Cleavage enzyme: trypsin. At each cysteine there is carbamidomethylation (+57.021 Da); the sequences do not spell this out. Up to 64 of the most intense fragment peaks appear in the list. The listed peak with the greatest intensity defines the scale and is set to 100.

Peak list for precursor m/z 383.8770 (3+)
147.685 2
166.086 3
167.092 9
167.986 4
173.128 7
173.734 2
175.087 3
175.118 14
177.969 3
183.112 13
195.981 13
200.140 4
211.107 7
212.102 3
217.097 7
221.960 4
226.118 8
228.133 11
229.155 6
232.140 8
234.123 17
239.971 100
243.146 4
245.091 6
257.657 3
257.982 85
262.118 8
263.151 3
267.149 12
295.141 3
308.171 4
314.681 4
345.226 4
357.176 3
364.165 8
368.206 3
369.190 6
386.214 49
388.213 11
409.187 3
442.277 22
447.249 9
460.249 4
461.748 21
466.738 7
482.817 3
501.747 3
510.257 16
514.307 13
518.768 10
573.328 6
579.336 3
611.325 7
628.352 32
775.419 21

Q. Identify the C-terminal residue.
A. R (arginine).

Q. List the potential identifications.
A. LNFFNKPNR
Reliability: 0.99

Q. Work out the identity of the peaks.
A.
  175.12 y1
  386.21 y3
  514.31 y4
  257.66 y4²⁺
  628.35 y5
  314.68 y5²⁺
  775.42 y6
  388.21 y6²⁺
  461.75 y7²⁺
  518.77 y8²⁺
  228.13 b2
  368.21 y3-H2O
  369.19 y3-NH3
  611.33 y5-NH3
  510.26 y8-NH3²⁺
  211.11 b2-NH3
  200.14 a2
  409.19 NFF internal

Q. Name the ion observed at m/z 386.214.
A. At m/z 386.214 the ion is y3, which denotes the last 3 residues (PNR), charge 1+.

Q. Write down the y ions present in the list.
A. y1, y3, y4, y5, y6, y7 and y8.

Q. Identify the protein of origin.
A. Transducin/WD40 repeat-like superfamily protein (TWD40-1, F4J0P2), residues 457 to 465 (not unique: other genes encoding it, 5).